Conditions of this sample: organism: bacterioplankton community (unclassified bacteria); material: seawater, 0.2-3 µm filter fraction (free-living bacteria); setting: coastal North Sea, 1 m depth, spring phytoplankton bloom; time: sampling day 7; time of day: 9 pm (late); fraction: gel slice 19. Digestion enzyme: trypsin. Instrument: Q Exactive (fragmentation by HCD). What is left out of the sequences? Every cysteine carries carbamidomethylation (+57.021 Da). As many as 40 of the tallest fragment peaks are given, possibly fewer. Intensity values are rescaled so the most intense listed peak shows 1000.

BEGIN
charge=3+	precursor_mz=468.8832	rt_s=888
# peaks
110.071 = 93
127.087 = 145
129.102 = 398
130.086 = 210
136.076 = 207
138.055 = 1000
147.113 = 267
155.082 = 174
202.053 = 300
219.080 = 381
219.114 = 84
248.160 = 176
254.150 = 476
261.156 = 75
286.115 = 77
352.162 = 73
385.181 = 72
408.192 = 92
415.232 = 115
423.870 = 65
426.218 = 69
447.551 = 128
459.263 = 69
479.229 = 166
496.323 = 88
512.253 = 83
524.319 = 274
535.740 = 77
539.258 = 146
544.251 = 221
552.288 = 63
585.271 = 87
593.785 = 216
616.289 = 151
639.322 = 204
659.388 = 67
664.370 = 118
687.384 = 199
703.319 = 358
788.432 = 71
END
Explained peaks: 147.113: y1+ +K; 261.156: y2+ +N; 408.192: y3+ +M[Oxidation]; 479.229: y4+ +A; 616.289: y5+ +H; 703.319: y6+ +S; 352.162: y6++; 544.251: y10++; 593.785: y11++ +V; 219.080: b2+ +AM[Oxidation]; 129.102: y1-H2O+; 130.086: y1-NH3+; 415.232: y4-CH4SO+; 552.288: y5-CH4SO+; 639.322: y6-CH4SO+; 512.253: y10-CH4SO++; 535.740: y10-NH3++; 585.271: y11-NH3++; 155.082: b2-CH4SO+; 254.150: b3-CH4SO+; 539.258: b6-CH4SO+; 447.551: precursor-CH4SO+++; 286.115: int(GNN); 385.181: int(VGNN); 110.071: imm(H)
Plausible peptides:
1. AM[Oxidation]VGNNVSHAM[Oxidation]NK - high, 99%
Molecular formula: C55H93N19O20S2; Calculated monoisotopic mass: 1403.6286 Da; Error: -0.6 ppm; Backbone bonds with an ion: 8 of 12; Measured neutral mass: 1403.628 Da